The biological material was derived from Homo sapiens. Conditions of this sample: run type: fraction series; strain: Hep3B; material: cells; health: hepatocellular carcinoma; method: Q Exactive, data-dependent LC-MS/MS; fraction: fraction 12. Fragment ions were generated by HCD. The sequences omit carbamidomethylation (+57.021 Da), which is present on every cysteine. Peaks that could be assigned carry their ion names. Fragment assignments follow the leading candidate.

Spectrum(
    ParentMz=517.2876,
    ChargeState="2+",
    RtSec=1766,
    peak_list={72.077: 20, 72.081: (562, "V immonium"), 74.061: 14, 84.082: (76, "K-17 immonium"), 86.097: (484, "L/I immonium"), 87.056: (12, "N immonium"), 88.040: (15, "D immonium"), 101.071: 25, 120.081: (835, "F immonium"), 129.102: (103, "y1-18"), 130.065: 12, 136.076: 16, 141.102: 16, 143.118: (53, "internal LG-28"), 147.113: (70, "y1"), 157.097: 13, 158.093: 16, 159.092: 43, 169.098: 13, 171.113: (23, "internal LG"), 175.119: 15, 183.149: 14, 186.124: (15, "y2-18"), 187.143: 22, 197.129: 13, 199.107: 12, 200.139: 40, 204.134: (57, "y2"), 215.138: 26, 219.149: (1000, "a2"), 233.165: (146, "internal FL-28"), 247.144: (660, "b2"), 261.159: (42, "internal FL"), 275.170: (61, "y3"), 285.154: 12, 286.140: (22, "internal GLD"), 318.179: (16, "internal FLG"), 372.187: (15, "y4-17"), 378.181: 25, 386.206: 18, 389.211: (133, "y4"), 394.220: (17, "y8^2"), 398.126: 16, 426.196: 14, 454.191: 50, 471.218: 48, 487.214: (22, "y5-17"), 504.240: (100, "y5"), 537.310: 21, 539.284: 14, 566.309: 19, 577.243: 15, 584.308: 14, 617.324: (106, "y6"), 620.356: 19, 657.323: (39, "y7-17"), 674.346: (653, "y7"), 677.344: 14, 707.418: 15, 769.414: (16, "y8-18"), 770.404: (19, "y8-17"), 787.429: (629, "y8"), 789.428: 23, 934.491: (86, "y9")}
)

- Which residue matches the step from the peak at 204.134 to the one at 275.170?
  The spacing of 71.036 matches alanine (A), whose residue mass is 71.037.

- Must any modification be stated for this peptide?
  None to report.

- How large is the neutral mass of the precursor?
  The expression (m/z − 1.00728) × 2 evaluates to 1032.561 Da.

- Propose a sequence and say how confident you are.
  {"VFLGLDNAGK": 0.99}

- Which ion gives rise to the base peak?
  m/z 219.149 represents a2, namely the first 2 residues (VF), charge 1+, minus CO.

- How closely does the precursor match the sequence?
  Calculated m/z: 517.2875; error: +0.2 ppm.

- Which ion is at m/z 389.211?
  m/z 389.211 is labelled y4, which refers to the last 4 residues (NAGK), charge 1+.

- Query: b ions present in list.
  b2.